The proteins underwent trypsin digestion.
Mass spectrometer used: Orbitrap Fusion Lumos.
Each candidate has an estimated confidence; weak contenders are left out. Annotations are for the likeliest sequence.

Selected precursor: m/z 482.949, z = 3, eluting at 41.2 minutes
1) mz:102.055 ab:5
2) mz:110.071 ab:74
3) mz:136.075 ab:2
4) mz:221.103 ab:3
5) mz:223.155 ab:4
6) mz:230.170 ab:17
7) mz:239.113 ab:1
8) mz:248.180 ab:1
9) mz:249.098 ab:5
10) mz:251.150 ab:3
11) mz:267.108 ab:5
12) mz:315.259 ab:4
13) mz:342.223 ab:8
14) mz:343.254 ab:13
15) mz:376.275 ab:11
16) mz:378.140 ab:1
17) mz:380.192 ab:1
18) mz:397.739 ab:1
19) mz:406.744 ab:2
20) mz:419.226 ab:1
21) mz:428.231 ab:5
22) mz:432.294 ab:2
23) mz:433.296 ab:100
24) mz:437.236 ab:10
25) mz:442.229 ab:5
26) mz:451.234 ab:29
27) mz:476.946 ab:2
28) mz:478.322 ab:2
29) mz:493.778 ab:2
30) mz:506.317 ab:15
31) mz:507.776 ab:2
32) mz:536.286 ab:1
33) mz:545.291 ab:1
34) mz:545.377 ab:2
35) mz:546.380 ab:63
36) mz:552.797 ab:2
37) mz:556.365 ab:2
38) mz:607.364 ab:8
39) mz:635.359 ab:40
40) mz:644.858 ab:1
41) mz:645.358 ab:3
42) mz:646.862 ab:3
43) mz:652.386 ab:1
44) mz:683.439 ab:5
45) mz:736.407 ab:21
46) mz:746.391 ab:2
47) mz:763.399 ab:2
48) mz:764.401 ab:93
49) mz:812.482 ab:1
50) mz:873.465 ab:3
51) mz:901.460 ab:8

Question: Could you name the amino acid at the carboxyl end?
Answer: Lysine, symbol K.

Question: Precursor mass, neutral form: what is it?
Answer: M = (m/z − 1.00728) × 3 = 1445.825 Da.

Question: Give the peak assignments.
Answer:
ion	m/z
imm E	102.06
imm H	110.07
imm Y	136.08
internal HL-CO	223.16
tag ion	230.17
internal Q[Deamidated]H-CO	239.11
internal HL	251.15
internal Q[Deamidated]H	267.11
a1	315.26
y4^2+	342.22
b1	343.25
y1	376.28
internal Q[Deamidated]HL	380.19
y5^2+	406.74
y2	433.30
b5-H2O^2+	442.23
b5^2+	451.23
parent-H2O^3+	476.95
a2	478.32
b2	506.32
b6^2+	507.78
b7^2+	536.29
y3	546.38
y7^2+	552.80
a3	607.36
b3	635.36
y4	683.44
a4	736.41
b4-H2O	746.39
b4	764.40
y5	812.48
a5	873.47
b5	901.46

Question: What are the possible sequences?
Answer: [TMT6plex]-LYEQ[Deamidated]HLGK[TMT6plex] (prob. 99%)

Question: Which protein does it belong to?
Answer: Myosin-2 (Myh2, G3UW82), residues 555 to 562; it is shared, with other genes numbering 2.